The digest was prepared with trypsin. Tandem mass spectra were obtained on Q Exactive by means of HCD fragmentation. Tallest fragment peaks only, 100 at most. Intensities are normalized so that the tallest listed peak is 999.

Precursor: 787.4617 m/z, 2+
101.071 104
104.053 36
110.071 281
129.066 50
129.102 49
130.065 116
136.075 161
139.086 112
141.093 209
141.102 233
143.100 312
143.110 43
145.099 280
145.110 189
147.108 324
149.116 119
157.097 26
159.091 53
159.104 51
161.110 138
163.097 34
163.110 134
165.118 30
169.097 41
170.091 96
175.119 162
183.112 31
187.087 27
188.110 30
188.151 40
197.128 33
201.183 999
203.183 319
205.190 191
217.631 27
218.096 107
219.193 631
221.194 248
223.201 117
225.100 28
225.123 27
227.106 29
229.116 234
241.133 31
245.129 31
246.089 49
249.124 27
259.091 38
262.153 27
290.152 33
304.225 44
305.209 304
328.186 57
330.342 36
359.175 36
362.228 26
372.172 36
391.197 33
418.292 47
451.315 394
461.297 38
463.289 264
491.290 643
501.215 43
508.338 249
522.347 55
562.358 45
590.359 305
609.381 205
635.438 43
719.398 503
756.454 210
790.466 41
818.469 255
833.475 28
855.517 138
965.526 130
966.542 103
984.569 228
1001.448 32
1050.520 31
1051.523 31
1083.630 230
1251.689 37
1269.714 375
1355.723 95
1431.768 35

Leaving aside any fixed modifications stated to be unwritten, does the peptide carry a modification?
Yes: an iTRAQ 8-plex tag on the N-terminus and an iTRAQ 8-plex tag on K8.

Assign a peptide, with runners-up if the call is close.
#1 (+304.21)-WVEVFTGK(+304.21), very strong

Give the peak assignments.
491.290 b1 | 719.398 b3 | 451.315 y1 | 590.359 b2 | 305.209 whole tag | 463.289 a1 | 818.469 b4 | 508.338 y2 | 1083.630 y7 | 984.569 y6 | 756.454 y4 | 609.381 y3 | 855.517 y5 | 965.526 b5 | 966.542 y6-18 | 328.186 int(VEV) | 159.091 immonium W | 562.358 a2

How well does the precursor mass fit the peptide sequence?
The theoretical value, m/z 787.4635, yields a relative error of -2.3 ppm.